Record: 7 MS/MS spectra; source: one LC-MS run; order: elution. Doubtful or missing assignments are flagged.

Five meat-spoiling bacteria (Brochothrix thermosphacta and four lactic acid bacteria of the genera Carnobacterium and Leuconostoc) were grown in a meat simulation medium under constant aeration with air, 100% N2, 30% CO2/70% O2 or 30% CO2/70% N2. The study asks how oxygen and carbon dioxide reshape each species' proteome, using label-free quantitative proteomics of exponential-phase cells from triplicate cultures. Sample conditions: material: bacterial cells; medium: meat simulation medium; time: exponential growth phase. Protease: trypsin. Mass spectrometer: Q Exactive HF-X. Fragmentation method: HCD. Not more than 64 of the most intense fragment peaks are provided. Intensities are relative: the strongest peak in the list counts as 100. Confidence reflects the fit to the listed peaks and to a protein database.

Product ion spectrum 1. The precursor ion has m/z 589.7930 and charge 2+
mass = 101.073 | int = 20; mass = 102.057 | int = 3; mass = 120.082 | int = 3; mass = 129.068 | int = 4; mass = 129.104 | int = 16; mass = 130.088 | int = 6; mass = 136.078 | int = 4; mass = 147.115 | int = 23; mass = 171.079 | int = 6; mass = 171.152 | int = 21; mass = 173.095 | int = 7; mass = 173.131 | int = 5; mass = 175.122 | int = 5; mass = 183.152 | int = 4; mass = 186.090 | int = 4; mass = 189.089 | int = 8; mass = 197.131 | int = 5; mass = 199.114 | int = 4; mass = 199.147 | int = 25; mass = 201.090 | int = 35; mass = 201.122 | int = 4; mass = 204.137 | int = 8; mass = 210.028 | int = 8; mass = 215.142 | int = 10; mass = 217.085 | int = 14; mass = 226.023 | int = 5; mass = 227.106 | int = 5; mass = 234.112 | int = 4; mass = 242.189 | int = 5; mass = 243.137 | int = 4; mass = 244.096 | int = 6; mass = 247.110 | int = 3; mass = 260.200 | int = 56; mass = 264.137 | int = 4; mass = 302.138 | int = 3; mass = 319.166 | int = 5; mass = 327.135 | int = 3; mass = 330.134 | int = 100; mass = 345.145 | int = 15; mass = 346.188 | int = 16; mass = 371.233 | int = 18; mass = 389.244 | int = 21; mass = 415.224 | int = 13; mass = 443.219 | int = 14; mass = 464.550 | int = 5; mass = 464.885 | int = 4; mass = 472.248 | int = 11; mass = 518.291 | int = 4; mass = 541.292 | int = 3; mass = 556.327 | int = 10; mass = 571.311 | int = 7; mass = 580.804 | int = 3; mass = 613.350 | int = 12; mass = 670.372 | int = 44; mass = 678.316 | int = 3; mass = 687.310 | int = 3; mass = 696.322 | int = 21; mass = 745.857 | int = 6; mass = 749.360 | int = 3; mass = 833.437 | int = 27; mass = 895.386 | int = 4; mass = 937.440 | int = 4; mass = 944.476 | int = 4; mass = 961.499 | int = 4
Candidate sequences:
- TDQYGGPIGNR with an M+1 precursor - very strong
Fragment ions:
  101.073 immonium Q
  136.078 immonium Y
  175.122 y1
  189.089 a2
  217.085 b2
  327.135 b3-H2O
  345.145 b3
  346.188 y3
  556.327 y5
  613.350 y6
  670.372 y7
  833.437 y8
  944.476 y9-NH3
  961.499 y9

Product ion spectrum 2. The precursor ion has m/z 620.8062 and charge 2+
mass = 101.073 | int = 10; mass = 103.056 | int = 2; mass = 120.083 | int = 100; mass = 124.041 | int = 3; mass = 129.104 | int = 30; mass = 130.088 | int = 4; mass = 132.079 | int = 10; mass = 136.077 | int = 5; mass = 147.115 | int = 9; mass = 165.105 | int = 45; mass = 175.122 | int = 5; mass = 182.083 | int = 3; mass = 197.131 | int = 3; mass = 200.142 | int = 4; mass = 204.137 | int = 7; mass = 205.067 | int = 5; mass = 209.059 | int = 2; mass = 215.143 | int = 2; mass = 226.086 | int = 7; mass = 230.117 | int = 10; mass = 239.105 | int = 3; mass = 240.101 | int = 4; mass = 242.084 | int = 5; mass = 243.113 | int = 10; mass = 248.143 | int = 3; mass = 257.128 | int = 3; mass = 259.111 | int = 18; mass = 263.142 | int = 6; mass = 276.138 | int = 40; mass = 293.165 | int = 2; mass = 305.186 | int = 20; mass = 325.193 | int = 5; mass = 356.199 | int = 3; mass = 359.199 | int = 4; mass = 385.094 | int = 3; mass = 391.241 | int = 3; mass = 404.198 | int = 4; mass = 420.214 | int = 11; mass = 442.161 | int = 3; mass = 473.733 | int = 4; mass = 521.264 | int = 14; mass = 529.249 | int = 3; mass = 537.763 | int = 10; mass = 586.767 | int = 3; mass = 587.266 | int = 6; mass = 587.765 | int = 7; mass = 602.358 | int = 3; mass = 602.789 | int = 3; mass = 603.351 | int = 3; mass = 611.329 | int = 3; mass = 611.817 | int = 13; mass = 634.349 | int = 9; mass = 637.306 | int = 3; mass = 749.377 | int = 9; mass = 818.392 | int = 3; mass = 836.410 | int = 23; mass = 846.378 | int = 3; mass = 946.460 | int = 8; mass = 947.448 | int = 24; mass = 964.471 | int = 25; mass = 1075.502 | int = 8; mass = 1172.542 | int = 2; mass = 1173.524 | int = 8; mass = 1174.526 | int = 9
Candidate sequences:
- FQQSDLTDTGK with an M+1 precursor - very strong
Fragment ions:
  101.073 immonium Q
  120.083 immonium F
  129.104 y1-H2O
  130.088 y1-NH3
  147.115 y1
  197.131 LT-H2O internal
  204.137 y2
  215.143 LT internal
  248.143 a2
  257.128 QQ internal
  259.111 b2-NH3
  276.138 b2
  305.186 y3
  404.198 b3
  420.214 y4
  473.733 y9-H2O++
  521.264 y5
  537.763 y10-H2O++
  634.349 y6
  749.377 y7
  818.392 y8-H2O
  836.410 y8
  946.460 y9-H2O
  947.448 y9-NH3
  964.471 y9
  1075.502 y10-NH3

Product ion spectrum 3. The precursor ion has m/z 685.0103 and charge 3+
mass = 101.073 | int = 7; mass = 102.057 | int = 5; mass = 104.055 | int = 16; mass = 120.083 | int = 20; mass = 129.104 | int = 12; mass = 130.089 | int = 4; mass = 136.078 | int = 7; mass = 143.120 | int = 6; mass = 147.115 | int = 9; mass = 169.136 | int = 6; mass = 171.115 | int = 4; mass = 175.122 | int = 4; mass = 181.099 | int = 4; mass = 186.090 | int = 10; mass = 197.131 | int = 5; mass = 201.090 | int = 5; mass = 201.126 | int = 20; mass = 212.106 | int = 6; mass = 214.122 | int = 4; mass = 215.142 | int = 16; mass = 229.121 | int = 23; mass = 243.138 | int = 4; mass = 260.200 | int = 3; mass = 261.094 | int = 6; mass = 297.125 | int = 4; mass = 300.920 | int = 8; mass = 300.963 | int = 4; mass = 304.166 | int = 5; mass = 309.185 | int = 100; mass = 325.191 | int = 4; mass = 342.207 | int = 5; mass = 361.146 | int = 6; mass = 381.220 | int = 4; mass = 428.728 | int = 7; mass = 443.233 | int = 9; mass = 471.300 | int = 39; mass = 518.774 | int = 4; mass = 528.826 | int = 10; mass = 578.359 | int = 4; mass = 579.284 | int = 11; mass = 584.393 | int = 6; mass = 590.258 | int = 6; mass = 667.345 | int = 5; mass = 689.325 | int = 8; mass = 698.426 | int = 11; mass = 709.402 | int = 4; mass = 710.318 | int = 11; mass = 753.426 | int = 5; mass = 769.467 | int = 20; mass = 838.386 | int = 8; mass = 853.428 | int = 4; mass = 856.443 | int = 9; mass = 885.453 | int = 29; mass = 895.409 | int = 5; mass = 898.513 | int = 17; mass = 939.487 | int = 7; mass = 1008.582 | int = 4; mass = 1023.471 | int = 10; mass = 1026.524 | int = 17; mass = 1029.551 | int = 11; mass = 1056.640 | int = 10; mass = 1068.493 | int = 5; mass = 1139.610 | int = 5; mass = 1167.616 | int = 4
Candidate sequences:
- KSSEFMQGQMEANLPNLK with an M+1 precursor - very strong
Fragment ions:
  101.073 immonium Q
  102.057 immonium E
  104.055 immonium M
  120.083 immonium F
  129.104 y1-H2O
  130.089 y1-NH3
  147.115 y1
  260.200 y2
  325.191 NLP internal
  471.300 y4
  579.284 b5
  698.426 y6
  710.318 b6
  769.467 y7
  838.386 b7
  895.409 b8
  898.513 y8
  1023.471 b9
  1029.551 y9
  1139.610 y10-H2O

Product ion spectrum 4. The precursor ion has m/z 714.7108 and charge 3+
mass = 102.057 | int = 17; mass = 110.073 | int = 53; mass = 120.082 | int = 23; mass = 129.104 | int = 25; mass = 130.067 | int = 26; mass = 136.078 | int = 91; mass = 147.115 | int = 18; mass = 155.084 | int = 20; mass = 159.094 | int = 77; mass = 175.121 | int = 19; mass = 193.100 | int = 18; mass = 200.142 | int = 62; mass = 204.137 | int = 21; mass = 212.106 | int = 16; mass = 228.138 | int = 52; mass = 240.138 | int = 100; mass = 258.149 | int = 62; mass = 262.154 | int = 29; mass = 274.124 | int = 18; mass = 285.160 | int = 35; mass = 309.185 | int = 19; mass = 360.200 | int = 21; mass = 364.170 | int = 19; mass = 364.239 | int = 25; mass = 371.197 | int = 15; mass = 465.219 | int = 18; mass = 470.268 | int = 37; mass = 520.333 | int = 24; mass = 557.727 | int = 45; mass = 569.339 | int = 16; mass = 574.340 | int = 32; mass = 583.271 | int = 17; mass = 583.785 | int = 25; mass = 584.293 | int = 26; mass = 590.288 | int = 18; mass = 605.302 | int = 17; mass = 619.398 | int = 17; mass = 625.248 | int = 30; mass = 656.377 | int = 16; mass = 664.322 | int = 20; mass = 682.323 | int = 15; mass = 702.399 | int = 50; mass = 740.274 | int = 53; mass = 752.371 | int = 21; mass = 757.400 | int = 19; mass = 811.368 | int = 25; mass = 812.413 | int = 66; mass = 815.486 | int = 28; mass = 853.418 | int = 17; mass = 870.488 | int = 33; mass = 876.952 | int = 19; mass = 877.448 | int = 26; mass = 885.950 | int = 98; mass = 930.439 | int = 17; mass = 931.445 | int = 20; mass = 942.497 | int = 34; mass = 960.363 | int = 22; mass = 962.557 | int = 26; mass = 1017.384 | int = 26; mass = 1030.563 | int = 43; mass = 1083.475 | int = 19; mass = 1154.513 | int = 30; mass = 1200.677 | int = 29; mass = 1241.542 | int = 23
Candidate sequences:
- GSLLFGSHDHQFIQTIANR with an M+1 precursor - very strong
Fragment ions:
  110.073 immonium H
  120.082 immonium F
  175.121 y1
  240.138 b3-H2O
  258.149 b3
  360.200 y3
  574.340 y5
  590.288 b11++
  702.399 y6
  812.413 y14++
  815.486 y7
  876.952 y15-H2O++
  877.448 y15-H2O++ isotope
  885.950 y15++
  942.497 y16++
  962.557 y8

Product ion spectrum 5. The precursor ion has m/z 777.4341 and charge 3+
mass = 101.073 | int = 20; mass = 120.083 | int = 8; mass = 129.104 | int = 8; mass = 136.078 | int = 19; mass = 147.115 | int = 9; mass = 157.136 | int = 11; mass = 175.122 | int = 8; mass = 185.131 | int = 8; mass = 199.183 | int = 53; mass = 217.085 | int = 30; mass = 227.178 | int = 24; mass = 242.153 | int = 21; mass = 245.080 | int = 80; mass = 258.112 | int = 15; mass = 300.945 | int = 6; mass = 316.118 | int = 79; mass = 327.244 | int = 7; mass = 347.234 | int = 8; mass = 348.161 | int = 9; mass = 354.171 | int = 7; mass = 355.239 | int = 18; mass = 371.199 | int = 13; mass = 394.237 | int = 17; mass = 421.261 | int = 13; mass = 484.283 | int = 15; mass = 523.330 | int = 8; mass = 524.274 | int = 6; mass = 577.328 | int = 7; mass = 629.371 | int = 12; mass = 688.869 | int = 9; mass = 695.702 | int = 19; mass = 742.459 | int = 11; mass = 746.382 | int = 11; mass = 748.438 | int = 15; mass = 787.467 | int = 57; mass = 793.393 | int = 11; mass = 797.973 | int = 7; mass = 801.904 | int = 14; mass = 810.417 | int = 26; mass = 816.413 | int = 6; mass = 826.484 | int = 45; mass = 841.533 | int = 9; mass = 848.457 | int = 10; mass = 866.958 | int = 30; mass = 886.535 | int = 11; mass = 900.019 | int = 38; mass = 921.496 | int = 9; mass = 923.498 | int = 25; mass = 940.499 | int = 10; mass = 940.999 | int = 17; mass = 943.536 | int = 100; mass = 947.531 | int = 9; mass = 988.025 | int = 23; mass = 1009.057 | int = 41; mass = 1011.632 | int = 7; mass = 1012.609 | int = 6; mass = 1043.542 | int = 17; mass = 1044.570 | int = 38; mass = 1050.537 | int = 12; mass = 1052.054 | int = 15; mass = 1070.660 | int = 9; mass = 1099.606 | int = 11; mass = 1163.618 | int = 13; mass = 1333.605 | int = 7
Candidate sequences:
- LLQELIQDNVIEKQEDFVR with an M+1 precursor - very strong
Fragment ions:
  101.073 immonium Q
  120.083 immonium F
  175.122 y1
  199.183 a2
  227.178 b2
  327.244 a3
  355.239 b3
  371.199 LQE internal
  421.261 y3
  484.283 b4
  688.869 y11++
  746.382 y12++
  793.393 y6
  801.904 y13-NH3++
  810.417 y13++
  866.958 y14++
  921.496 y7
  923.498 y15++
  988.025 y16++
  1043.542 y17-NH3++
  1050.537 y8
  1052.054 y17++
  1163.618 y9

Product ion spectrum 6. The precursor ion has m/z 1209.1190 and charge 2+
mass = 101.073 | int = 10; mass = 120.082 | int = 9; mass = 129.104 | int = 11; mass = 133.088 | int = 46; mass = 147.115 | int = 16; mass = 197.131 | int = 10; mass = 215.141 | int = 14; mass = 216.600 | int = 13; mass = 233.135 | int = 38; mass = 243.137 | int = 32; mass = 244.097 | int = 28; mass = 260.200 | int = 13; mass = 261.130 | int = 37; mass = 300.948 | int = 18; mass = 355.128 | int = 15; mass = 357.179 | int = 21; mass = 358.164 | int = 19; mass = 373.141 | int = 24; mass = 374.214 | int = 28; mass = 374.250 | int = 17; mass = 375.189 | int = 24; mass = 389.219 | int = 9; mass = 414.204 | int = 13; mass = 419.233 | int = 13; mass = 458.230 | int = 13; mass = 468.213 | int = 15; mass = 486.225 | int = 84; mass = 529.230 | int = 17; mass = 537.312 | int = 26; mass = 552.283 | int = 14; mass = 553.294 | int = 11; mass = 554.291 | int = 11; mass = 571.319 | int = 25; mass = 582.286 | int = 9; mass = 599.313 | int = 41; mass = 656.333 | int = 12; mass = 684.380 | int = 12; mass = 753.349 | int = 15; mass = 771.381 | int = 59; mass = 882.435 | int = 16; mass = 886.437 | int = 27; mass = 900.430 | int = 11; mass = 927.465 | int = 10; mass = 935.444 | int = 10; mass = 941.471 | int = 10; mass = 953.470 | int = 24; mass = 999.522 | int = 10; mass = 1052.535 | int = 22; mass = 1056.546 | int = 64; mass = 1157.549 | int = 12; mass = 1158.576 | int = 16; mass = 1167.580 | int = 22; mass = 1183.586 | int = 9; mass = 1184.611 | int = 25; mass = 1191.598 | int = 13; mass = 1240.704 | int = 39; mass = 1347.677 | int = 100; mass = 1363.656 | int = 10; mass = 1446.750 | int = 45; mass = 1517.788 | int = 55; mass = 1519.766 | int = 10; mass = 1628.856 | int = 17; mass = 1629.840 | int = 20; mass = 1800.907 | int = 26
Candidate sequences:
- M(+15.99)IIANGLEAETVTEFLDYNQK with an M+2 precursor - weak
- M(+15.99)IIAN(+0.98)GLEAETVTEFLDYNQK with an M+1 precursor - very weak
A deamidated peptide is hard to tell from a heavier isotope of the unmodified one.
Fragment ions, taking the likeliest candidate:
  101.073 immonium Q
  120.082 immonium F
  129.104 y1-H2O
  147.115 y1
  197.131 b2-CH4SO
  233.135 a2
  261.130 b2
  374.214 b3
  389.219 y3
  552.283 y4
  900.430 y15++
  927.465 y7
  1157.549 y9

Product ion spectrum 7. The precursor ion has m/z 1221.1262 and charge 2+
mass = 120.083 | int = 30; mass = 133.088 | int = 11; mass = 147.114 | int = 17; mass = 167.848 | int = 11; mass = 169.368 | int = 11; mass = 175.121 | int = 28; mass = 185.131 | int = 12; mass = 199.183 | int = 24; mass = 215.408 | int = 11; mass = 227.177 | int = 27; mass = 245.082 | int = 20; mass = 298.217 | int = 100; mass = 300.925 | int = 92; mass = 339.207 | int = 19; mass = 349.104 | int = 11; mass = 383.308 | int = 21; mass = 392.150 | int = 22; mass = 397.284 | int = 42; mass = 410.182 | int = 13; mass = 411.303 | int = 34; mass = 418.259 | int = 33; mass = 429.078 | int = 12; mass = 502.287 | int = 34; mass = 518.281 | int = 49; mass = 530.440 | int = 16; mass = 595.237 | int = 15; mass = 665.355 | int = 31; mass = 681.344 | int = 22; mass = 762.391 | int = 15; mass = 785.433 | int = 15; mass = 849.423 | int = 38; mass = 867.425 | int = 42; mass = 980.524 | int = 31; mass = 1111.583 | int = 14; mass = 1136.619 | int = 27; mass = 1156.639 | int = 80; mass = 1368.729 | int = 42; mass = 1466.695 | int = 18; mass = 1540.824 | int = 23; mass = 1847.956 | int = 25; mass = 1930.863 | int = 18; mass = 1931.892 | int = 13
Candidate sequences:
- IIALVSDDFEDLELWYPVM(+15.99)R with an M+1 precursor - strong
Fragment ions:
  120.083 immonium F
  175.121 y1
  199.183 a2
  227.177 b2
  298.217 b3
  383.308 a4
  392.150 DFE internal
  397.284 IALV internal
  411.303 b4
  518.281 y4
  681.344 y5
  867.425 y6
  980.524 y7
  1466.695 y11
  1930.863 y15